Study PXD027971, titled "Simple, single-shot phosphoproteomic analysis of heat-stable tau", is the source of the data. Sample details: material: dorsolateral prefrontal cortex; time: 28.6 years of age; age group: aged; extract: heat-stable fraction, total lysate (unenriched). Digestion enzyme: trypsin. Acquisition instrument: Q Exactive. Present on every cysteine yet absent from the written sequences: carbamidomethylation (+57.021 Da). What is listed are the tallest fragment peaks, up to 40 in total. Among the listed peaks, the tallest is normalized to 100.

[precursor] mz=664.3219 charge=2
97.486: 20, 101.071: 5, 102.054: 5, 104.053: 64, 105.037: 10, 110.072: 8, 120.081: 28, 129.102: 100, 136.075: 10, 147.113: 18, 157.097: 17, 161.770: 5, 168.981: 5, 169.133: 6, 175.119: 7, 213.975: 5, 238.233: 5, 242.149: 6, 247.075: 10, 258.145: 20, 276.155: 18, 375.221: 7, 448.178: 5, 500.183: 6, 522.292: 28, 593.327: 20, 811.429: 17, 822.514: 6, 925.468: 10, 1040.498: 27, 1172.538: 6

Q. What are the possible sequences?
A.
- GVMDNFAAFVEK [very high]

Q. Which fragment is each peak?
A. 102.054 Imm-E | 104.053 Imm-M | 120.081 Imm-F | 129.102 a2+ | 147.113 y1+ | 157.097 b2+ | 247.075 internal MD | 258.145 y2-H2O+ | 276.155 y2+ | 375.221 y3+ | 448.178 internal DNFA | 500.183 b5-NH3+ | 522.292 y4+ | 593.327 y5+ | 811.429 y7+ | 925.468 y8+ | 1040.498 y9+

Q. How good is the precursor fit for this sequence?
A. Error +1.1 ppm vs. calculated m/z 664.3212.

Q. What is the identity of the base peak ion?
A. At m/z 129.102 the ion is a2+, which denotes the first 2 residues (GV), charge 1+, minus CO.

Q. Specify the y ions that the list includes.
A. y1, y2, y3, y4, y5, y7, y8 and y9.

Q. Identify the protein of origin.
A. Albumin (ALB, Q28522, Macaca mulatta), residues 562 to 573; it is shared, with other genes numbering 1.